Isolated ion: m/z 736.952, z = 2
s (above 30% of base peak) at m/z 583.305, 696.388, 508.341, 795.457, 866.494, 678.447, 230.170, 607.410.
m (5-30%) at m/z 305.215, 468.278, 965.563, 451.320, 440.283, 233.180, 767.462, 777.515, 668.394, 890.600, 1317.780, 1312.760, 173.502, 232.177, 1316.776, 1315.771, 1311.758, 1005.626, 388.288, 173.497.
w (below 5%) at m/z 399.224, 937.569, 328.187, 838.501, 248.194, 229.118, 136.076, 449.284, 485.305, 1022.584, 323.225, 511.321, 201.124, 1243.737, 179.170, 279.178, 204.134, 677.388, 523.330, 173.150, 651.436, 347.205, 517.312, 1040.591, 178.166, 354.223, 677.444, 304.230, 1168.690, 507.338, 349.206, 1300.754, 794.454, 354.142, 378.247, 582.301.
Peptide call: (+304.21)-YDLVAVGK(+304.21) - near certain
Modifications: a TMTpro tag on the N-terminus and a TMTpro tag on K8
Elemental formula: C56[13C]14H115N11[15N]4O18
Intensity explained: 78%
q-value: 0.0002
Protein's organism: Rattus norvegicus
Fragment ions:
451.320 → y1
508.341 → y2
607.410 → y3
678.447 → y4
777.515 → y5
890.600 → y6
1005.626 → y7
468.278 → b1
583.305 → b2
696.388 → b3
795.457 → b4
866.494 → b5
965.563 → b6
1022.584 → b7
440.283 → a1
668.394 → a3
767.462 → a4
838.501 → a5
937.569 → a6
201.124 → int. DL-CO
229.118 → int. DL
328.187 → int. DLV
399.224 → int. DLVA
136.076 → imm(Y)
305.215 → cleaved tag

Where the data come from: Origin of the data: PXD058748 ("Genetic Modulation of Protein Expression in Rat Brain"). Organism: Rattus norvegicus. Recorded for this sample: material: whole brain. The protease here was trypsin. Instrument used: Orbitrap Fusion. Fragmentation used: HCD.